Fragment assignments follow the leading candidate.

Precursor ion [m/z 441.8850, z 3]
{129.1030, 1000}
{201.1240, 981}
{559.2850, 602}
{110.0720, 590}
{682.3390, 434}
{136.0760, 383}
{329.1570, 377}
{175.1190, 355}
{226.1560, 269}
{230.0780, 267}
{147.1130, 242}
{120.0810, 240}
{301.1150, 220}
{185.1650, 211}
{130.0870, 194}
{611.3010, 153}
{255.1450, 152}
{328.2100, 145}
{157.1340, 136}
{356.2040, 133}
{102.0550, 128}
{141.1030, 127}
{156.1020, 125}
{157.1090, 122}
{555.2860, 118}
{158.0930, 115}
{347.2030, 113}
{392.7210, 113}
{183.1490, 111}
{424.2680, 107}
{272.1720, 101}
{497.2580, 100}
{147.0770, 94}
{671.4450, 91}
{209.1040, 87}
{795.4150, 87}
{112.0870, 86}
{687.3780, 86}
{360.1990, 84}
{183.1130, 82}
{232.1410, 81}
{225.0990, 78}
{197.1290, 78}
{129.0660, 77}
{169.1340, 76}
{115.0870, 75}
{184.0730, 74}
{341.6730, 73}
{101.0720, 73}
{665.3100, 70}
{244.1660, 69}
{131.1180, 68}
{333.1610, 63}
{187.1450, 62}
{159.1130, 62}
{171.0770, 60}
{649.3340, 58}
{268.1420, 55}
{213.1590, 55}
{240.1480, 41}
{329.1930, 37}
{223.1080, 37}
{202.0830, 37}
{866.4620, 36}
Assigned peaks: 175.1190 is y1+, 232.1410 is y2+, 360.1990 is y3+, 497.2580 is y4+, 611.3010 is y5+, 682.3390 is y6+, 341.6730 is y6++, 795.4150 is y7+, 866.4620 is y8+, 157.1090 is y1-H2O+, 158.0930 is y1-NH3+, 665.3100 is y6-NH3+, 333.1610 is y6-NH3++, 201.1240 is a2+, 301.1150 is int(NDA), 101.0720 is Q immonium, 110.0720 is H immonium, 112.0870 is R-NH3 immonium
Peptide call: DINDAIANHQGR
Conf.: near certain, 99%
Modified residues: none; Intensity explained: 35%; Backbone bonds with an ion: 8 of 11; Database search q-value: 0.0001; Source protein: Oxysterol binding protein 1 (NCU00579, V5IQK7); Residues: 209-220; Taxon: Neurospora crassa

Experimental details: The sample was obtained from Neurospora crassa. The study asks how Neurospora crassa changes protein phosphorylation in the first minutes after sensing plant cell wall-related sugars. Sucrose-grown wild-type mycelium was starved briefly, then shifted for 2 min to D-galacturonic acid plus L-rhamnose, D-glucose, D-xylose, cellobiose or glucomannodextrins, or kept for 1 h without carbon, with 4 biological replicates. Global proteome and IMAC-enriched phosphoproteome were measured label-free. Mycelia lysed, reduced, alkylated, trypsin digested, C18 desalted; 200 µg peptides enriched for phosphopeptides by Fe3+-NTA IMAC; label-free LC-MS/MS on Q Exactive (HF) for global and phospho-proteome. Experimental condition: strain: FGSC 2489; genotype: wild type; medium: Vogel's salts, pre-grown on 2% sucrose; treatment: D-xylose; dose: 2 mM; time: 2 minute. The protease used was trypsin.